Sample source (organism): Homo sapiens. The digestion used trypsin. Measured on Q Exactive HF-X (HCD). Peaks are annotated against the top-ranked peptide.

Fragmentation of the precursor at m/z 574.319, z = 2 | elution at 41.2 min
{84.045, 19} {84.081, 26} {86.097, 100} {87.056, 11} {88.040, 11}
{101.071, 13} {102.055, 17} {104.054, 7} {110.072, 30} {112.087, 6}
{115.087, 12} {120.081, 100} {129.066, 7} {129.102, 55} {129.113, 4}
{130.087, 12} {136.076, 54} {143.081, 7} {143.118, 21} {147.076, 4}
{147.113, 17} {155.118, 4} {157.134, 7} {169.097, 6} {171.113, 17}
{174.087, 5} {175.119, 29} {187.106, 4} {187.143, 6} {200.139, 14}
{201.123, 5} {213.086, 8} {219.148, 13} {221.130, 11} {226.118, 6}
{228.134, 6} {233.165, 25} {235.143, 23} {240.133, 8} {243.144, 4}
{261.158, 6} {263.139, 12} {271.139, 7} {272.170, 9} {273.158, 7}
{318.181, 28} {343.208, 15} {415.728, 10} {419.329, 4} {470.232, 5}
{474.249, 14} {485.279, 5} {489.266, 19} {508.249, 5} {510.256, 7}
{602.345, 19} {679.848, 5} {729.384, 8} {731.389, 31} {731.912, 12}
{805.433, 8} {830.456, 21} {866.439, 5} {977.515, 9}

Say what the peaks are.
175.119  y1
343.208  y3
474.249  y4
602.345  y5
731.389  y6
830.456  y7
415.728  y7²⁺
489.266  y8²⁺
171.113  b2
318.181  b3
805.433  b7
143.118  a2
169.097  int PA
233.165  int LF-CO
261.158  int LF
84.045  imm. E-H2O
84.081  imm. K-NH3
86.097  imm. L/I
102.055  imm. E
104.054  imm. M
112.087  imm. R-NH3
120.081  imm. F
129.113  imm. R

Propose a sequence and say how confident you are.
GLFVEKMPAR, 99%